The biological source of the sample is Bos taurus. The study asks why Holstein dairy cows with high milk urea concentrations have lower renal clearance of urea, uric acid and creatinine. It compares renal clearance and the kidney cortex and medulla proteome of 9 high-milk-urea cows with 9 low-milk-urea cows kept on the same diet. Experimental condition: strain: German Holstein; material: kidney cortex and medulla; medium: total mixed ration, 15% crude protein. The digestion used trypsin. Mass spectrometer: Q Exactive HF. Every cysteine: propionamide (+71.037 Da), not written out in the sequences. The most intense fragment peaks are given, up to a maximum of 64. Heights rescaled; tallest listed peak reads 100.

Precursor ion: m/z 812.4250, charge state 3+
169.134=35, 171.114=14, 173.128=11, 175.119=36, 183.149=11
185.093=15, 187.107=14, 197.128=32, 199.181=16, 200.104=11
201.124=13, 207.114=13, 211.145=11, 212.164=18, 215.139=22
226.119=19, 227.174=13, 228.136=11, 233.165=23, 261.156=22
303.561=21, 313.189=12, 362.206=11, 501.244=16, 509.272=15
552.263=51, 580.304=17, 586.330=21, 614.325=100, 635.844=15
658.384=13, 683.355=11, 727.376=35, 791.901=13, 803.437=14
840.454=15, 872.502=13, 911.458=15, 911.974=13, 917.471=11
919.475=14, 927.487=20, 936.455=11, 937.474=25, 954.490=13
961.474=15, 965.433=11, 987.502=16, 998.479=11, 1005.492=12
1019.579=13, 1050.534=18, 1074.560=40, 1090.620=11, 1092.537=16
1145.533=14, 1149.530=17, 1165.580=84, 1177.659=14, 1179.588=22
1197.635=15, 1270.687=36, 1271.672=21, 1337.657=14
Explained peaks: y2 +NK (261.16), y3 +T (362.21), y4 +F (509.27), y5 +A (580.30), y6 +F (727.38), y7 +L (840.45), y8 +S (927.49), y9 +F (1074.56), y11 +PV (1270.69), y11²⁺ (635.84), y16²⁺ (911.46), b4 (501.24), b5 +I (614.33), b8 +PPE (937.47), b10 +LD (1165.58), b8-H2O (919.48), a5 (586.33), internal-PPELD (552.26)
Call: RQDTIPPELDPVFSLFAFTNK
Confidence: very high
Next best: none found
Modified residues: none
Elemental formula: C113H171N27O33
Error: -0.0 ppm
Explained intensity: 43%
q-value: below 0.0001
From protein: Elongator complex protein 2 (ELP2, E1BEP7)
Location: 644-664
Protein's organism: Bos taurus
Residues whose order the peaks leave open: R1-T4, P6-E8, L9-D10, P11-V12, N20-K21